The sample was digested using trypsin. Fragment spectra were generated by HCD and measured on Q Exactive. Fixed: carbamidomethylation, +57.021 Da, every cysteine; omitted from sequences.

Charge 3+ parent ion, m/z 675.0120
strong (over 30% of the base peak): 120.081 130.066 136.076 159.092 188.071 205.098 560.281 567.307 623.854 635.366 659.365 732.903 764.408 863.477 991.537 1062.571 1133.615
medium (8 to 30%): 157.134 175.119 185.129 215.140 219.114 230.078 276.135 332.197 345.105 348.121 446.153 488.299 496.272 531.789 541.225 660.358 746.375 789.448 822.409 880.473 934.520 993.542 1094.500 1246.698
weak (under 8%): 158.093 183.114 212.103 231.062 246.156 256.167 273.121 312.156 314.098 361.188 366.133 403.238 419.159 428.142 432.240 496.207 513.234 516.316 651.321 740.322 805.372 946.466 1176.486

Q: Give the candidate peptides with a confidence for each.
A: GGDDTLFALAAGAVEFGQKR (firm, 99%)

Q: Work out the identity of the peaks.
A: y1 = 175.119, y4 = 488.299, y5 = 635.366, y6 = 764.408, y7 = 863.477, y7^2+ = 432.240, y8 = 934.520, y9 = 991.537, y9^2+ = 496.272, y10 = 1062.571, y10^2+ = 531.789, y11 = 1133.615, y11^2+ = 567.307, y12 = 1246.698, y12^2+ = 623.854, y13^2+ = 659.365, y14^2+ = 732.903, y15^2+ = 789.448, b3 = 230.078, b4 = 345.105, b5 = 446.153, y1-NH3 = 158.093, b5-H2O = 428.142, b6-H2O = 541.225, internal AL-CO = 157.134, internal AL = 185.129, internal FG = 205.098, internal TL = 215.140, internal FA = 219.114, internal DD = 231.062, internal ALA = 256.167, internal LFA = 332.197, internal FALA = 403.238, F immonium = 120.081

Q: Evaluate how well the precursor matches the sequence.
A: Taking 675.0130 as the calculated m/z, the error equals -1.4 ppm.

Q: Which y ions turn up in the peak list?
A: y1, y4, y5, y6, y7, y8, y9, y10, y11, y12, y13, y14 and y15.

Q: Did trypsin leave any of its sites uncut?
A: Total missed: 1 (after K19).

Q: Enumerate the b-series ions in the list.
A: b3, b4 and b5.